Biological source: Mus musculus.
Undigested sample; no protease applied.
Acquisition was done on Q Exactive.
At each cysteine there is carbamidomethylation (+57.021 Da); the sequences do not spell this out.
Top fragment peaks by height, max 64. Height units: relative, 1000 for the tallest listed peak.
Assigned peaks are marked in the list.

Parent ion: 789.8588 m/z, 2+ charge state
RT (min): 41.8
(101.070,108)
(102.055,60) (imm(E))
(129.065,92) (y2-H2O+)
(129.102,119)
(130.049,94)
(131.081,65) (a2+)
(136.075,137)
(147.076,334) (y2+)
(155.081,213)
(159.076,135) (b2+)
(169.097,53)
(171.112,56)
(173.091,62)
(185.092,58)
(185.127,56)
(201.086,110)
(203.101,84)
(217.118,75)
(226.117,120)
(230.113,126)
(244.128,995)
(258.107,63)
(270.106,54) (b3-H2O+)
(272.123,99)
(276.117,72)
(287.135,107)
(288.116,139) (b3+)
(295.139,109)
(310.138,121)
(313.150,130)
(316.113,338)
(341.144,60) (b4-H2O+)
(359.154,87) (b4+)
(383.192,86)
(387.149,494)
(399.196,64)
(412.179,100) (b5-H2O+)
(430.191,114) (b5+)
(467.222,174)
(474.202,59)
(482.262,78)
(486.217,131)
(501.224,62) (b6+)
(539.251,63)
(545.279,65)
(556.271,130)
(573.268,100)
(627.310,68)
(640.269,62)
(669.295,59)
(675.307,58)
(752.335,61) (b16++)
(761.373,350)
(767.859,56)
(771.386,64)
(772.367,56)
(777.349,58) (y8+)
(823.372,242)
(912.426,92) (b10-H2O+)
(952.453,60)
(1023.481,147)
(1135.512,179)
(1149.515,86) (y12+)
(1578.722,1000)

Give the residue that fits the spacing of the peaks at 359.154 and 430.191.
The separation is 71.037, consistent with alanine (A) at residue mass 71.037.

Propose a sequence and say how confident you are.
1. SAEAAAEATKNMEAGAG, probability 0.99

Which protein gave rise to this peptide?
Triokinase/FMN cyclase (Tkfc, Q8VC30), residues 526 to 542.